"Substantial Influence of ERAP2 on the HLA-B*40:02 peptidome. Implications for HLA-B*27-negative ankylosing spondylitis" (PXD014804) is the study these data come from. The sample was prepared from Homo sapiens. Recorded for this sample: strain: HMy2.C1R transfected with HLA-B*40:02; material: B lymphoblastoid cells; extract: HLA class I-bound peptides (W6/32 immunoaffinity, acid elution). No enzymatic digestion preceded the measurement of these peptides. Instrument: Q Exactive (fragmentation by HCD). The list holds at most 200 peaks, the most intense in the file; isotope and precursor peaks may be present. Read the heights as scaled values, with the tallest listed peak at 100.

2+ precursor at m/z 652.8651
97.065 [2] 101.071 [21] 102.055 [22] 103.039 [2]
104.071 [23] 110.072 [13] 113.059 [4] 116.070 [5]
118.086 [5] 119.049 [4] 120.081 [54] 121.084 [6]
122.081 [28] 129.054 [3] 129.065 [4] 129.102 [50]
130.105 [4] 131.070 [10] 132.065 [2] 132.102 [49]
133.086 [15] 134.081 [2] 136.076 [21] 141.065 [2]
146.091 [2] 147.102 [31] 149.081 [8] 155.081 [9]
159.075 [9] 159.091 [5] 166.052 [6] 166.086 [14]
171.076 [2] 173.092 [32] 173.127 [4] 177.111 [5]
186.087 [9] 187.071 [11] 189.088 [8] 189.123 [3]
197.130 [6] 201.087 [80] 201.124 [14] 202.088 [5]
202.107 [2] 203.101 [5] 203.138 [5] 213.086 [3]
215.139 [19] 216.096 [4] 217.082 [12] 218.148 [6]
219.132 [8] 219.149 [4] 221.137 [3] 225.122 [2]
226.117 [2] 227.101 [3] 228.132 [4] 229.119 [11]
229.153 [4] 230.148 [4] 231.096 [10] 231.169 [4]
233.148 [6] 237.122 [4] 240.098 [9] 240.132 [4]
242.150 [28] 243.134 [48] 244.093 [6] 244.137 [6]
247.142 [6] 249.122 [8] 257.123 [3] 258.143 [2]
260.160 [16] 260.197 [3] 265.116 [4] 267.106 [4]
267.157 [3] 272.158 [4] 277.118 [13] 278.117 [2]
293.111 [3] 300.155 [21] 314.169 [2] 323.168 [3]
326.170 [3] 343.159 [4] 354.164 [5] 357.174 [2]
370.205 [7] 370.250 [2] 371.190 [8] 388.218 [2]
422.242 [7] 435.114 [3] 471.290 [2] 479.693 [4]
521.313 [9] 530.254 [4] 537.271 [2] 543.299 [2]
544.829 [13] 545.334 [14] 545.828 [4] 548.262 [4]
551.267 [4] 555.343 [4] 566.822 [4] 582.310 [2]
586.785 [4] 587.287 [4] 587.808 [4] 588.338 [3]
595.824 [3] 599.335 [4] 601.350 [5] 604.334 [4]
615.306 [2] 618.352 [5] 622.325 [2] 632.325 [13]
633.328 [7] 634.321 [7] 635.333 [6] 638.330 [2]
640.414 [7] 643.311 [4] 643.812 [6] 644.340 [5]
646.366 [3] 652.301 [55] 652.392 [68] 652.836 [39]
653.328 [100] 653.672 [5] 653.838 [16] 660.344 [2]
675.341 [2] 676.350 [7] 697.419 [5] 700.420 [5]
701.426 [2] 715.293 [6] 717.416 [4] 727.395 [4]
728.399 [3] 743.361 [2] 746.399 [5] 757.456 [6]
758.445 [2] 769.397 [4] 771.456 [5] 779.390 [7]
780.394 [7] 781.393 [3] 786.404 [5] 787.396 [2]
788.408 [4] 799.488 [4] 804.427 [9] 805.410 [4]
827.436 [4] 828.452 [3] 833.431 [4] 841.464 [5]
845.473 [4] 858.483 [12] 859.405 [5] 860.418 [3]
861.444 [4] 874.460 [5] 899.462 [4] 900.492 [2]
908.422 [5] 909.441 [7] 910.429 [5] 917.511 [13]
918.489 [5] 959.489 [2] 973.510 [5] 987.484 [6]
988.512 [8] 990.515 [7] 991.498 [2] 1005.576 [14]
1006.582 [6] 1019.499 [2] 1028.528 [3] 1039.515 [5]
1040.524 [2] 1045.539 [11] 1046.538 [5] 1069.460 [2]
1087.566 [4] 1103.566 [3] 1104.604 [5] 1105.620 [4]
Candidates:
1. AEVFTKQIQQL | near certain
Mods: none | Calculated monoisotopic mass: 1303.7136 Da | Precursor mass error: +1.6 ppm | Intensity explained: 26% | Backbone bonds with an ion: 7 of 10 | Protein: Coiled-coil domain-containing protein 136 (CCDC136, Q96JN2) | Species: Homo sapiens
Fragment assignments:
132.102  y1+
260.160  y2+
388.218  y3+
757.456  y6+
1005.576  y8+
201.087  b2+
300.155  b3+
804.427  b7+
917.511  b8+
242.150  y2-H2O+
243.134  y2-NH3+
371.190  y3-NH3+
787.396  b7-NH3+
173.092  a2+
272.158  a3+
471.290  TKQI internal
101.071  Imm-Q
102.055  Imm-E
120.081  Imm-F
121.084  Imm-F isotope
244.137  y2-NH3+ isotope
1006.582  y8+ isotope